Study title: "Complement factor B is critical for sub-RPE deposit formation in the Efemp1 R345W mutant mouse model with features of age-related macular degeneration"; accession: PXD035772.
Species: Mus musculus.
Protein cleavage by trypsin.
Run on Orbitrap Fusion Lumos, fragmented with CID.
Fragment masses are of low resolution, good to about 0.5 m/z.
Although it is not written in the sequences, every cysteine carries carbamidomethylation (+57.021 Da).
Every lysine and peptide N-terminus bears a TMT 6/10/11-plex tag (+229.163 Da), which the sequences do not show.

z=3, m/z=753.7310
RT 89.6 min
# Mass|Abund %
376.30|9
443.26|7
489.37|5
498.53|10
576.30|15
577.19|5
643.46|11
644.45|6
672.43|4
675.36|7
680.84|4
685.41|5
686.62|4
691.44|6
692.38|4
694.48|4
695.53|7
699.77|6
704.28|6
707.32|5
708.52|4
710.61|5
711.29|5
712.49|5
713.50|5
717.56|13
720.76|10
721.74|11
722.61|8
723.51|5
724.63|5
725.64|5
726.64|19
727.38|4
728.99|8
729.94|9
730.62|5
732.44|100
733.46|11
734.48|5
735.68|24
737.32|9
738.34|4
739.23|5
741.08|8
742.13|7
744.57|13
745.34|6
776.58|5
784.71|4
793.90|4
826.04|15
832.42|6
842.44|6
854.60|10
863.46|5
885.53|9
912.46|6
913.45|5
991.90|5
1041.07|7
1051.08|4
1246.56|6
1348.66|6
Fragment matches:
y1 +K: 376.30
y2 +L: 489.37
y3 +S: 576.30
y4 +D: 691.44
y6 +HG: 885.53
y11^2: 717.56
b9: 1246.56
b13^2: 842.44
y3+i: 577.19
Top candidate: VQQLQM(+15.99)SADQHGDSLK
Assignment confidence: confident
Molecular formula: C89[13C]8H161N25[15N]2O32S | Precursor error: -0.8 ppm | Matched intensity: 13% | Taxon: Mus musculus